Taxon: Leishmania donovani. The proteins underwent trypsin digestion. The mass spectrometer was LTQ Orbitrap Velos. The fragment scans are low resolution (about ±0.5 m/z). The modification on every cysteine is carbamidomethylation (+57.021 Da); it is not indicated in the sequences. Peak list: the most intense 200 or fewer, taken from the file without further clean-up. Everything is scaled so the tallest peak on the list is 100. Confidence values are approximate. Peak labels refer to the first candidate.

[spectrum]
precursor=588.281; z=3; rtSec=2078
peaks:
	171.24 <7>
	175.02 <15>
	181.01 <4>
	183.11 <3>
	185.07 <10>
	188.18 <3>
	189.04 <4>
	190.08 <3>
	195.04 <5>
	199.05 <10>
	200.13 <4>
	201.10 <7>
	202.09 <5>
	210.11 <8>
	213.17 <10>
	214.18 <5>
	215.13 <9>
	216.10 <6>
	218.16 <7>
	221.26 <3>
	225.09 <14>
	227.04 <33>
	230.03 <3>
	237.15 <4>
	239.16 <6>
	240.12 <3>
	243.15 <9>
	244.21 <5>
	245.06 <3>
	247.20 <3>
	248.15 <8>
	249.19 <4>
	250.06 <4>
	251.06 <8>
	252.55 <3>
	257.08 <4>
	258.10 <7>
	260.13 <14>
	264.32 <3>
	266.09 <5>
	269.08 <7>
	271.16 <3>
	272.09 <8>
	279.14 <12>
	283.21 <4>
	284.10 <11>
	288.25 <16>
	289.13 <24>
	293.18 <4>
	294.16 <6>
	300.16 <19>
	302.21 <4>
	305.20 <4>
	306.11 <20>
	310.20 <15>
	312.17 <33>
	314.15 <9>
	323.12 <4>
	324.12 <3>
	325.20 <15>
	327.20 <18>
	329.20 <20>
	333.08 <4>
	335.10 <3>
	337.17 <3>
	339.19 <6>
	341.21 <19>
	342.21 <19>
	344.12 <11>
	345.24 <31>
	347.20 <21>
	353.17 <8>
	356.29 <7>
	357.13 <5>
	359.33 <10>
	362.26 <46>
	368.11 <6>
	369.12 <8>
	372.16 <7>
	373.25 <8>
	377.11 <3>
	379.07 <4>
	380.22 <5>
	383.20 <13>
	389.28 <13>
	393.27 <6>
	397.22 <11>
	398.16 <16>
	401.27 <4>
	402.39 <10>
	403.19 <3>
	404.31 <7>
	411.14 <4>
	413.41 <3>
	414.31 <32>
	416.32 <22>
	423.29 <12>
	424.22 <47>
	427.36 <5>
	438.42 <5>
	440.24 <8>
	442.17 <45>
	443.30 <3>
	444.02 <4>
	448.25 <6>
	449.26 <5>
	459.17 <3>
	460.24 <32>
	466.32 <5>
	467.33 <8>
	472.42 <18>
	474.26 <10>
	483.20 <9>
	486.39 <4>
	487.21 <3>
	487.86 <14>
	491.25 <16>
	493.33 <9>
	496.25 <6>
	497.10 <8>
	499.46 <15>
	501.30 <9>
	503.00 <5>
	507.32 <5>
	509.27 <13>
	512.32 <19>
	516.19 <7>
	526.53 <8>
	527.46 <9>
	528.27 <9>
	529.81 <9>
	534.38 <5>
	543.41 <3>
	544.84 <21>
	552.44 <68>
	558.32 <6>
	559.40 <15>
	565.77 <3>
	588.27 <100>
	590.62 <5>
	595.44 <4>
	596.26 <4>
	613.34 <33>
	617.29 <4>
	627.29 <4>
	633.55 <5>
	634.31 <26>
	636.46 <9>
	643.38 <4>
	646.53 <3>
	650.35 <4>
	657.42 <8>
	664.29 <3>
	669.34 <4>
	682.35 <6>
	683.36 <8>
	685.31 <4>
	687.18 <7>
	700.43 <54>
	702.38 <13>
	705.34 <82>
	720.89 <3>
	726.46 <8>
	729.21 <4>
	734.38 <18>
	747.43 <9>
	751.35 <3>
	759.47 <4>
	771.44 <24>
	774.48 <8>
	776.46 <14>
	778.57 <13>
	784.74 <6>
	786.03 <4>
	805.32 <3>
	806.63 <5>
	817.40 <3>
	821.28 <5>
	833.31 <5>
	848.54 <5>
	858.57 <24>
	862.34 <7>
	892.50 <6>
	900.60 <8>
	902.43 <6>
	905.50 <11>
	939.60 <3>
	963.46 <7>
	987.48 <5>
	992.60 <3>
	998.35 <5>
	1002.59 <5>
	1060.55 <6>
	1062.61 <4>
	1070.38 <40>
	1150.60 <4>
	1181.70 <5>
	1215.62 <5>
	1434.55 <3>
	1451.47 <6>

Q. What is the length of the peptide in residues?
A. Residue count: 18.

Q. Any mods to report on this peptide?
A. Nope.

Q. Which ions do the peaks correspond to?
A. y1 175.02; b2 195.04; y2-H2O 294.16; b3-H2O 306.11; y2 312.17; b8^2+ 353.17; y3 383.20; b5-H2O 448.25; b5 466.32; b11-H2O^2+ 487.86; y4 512.32; y10^2+ 529.81; y5 613.34; b7 634.31; y6-NH3 683.36; y6 700.43; b8 705.34; b16^2+ 726.46; y7 771.44; y8 858.57; b10 905.50; y9 987.48; b13 1150.60

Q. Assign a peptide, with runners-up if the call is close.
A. HGEAAPAAAESASTEAHR - 99%

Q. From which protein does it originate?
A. Uncharacterized protein (LDBPK_010060, E9B771), residues 205 to 222; it is shared, with other genes numbering 3.

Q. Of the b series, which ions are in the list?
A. b2, b5, b7, b8, b10, b13 and b16.

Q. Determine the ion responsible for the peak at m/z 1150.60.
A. m/z 1150.60 is labelled b13, which refers to the first 13 residues (HGEAAPAAAESAS), charge 1+.